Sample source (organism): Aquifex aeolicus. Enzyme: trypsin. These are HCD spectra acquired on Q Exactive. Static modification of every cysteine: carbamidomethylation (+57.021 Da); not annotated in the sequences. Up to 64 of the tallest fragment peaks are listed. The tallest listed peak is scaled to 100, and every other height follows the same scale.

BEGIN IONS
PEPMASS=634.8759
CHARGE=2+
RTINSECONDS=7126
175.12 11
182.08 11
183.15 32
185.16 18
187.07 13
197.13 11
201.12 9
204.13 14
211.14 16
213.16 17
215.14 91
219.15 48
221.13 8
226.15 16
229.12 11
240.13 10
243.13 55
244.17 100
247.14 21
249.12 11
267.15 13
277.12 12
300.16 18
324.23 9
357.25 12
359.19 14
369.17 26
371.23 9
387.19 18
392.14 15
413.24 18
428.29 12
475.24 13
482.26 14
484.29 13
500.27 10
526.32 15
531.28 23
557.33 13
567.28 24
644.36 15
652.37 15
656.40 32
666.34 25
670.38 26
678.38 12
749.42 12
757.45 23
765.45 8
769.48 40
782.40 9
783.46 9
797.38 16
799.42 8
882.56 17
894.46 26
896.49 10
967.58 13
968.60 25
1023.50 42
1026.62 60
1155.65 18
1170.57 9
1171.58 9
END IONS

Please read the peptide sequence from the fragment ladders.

Precursor neutral mass is 1267.737 Da (m/z 634.8759, charge state 2+).

y ladder, read from the C-terminal end, beginning with water plus a proton (19.018):
y2 244.17: +225.15 = possibly K + P (order not shown)
y3 357.25: +113.08 = L/I
y4 428.29: +71.04 = A
y5 557.33: +129.04 = E
y6 656.40: +99.07 = V
y7 769.48: +113.08 = L/I
y8 882.56: +113.08 = L/I
y10 1026.62: +144.06 = possibly G + S (order not shown)
y11 1155.65: +129.03 = E
Difference between MH+ and the last y ion: 113.09 = L/I

Beginning at a proton (1.007), read the b ions from the N-terminus:
b2 243.13: +242.12 = possibly E + L/I, or K + N (order not shown)
b3 300.16: +57.03 = G
b4 387.19: +87.03 = S
b5 500.27: +113.08 = L/I

So far the sequence reads LEGSLLVEAL[225.15 Da], with masses in place of the unread parts. L = Leu or Ile.

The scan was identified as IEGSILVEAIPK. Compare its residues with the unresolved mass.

Gap 225.15 -> PK (225.148)
Peptide mass: 1267.739 Da (calculated).

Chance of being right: 99%
Marked peaks:
183.15	int IP-CO
185.16	int LV-CO
187.07	int EG
201.12	int SI
211.14	int IP
213.16	int LV
215.14	a2+
226.15	y2-H2O+
229.12	int VE
243.13	b2+
244.17	y2+
300.16	b3+
357.25	y3+
359.19	a4+
369.17	b4-H2O+
371.23	int GSIL
387.19	b4+
413.24	int LVEA
428.29	y4+
482.26	b5-H2O+
500.27	b5+
557.33	y5+
656.40	y6+
769.48	y7+
882.56	y8+
1026.62	y10+
1155.65	y11+
Probably mixed in: VFEDIVSFEGK (2+, m/z 635.32): y2+ 204.13, b2+ 247.14, y5+ 567.28, y6+ 666.34, y8+ 894.46, y9+ 1023.50, y10+ 1170.57